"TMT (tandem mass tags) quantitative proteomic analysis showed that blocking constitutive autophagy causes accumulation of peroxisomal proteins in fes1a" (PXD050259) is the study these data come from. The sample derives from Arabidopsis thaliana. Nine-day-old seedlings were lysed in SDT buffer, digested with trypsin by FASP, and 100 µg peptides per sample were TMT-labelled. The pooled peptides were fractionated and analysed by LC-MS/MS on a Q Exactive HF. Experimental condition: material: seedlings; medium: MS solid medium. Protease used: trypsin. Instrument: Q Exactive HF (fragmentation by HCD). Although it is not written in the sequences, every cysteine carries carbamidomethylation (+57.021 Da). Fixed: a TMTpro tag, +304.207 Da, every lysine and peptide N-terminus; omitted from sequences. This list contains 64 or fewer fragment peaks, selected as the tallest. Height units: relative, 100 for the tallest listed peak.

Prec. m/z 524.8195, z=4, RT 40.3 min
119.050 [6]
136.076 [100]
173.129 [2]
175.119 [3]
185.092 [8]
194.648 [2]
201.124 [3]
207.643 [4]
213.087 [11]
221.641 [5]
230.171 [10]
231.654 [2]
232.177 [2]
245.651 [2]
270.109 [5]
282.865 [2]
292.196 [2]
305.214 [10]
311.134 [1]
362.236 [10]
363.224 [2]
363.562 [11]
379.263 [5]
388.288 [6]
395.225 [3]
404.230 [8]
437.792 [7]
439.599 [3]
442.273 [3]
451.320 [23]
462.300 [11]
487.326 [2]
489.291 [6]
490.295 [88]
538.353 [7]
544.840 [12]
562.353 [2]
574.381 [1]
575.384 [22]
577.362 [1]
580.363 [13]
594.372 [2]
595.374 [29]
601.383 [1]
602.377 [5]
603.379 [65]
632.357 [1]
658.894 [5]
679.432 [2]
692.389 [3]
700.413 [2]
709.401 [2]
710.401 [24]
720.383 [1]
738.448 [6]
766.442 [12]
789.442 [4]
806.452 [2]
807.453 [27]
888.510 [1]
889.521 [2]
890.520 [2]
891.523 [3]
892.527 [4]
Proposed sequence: HKVDIDTVEK (prob. 90%)
Chemical formula: C75[13C]21H161N17[15N]6O27
Precursor mass error: +1.4 ppm
Share of listed intensity explained: 16%
Bond coverage: 9 of 9
Precursor neutral mass: 2095.249 Da
Peak assignments: b1^2+ at 221.64, b2^3+ at 292.20, whole tag at 305.21, b4^3+ at 363.56, b2^2+ at 437.79, b6^3+ at 439.60, b1 at 442.27, y1 at 451.32, b3^2+ at 487.33, b4^2+ at 544.84, y2-18 at 562.35, y2 at 580.36, b5^2+ at 601.38, b6^2+ at 658.89, y3 at 679.43, b7-18^2+ at 700.41
Another precursor seems to contribute: GQIYPDGSK/3 at m/z 524.97, with b2 at 490.30, y2 at 538.35, y3 at 595.37, b3 at 603.38, y4 at 710.40, b4 at 766.44, y5 at 807.45